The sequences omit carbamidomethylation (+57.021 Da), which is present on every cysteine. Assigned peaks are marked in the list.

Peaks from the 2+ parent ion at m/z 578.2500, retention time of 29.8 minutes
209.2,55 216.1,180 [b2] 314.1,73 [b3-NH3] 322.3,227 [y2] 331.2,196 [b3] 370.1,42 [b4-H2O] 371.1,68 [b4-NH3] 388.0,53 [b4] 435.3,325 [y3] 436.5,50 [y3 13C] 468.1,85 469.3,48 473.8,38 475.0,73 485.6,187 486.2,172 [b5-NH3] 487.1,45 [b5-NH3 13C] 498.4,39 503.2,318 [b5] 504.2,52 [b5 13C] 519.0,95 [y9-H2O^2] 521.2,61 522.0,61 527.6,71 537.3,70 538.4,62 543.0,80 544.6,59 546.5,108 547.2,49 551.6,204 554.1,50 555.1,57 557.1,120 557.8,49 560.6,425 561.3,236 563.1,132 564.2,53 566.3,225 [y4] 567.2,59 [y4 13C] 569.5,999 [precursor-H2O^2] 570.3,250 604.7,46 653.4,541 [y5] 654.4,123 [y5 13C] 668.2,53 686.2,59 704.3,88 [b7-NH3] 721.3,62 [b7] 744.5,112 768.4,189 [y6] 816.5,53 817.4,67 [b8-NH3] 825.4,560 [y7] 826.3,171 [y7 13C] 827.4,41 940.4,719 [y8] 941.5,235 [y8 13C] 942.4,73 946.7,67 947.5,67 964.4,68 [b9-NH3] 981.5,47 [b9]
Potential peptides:
  TNDGDSMIM(ox)R [0.99]
Calculated monoisotopic mass: 1154.4696 Da; Matched intensity: 65%; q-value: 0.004; Observed mass: 1154.485 Da; Residues the ladder does not order: T1-N2

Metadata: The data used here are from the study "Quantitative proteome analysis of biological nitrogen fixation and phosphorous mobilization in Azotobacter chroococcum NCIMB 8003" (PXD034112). Sample conditions: organism: Azotobacter chroococcum; strain: NCIMB 8003; material: cells. The digestion used trypsin. Precursors were fragmented using CID; instrument: Orbitrap Fusion. The fragment scans are low resolution (about ±0.5 m/z).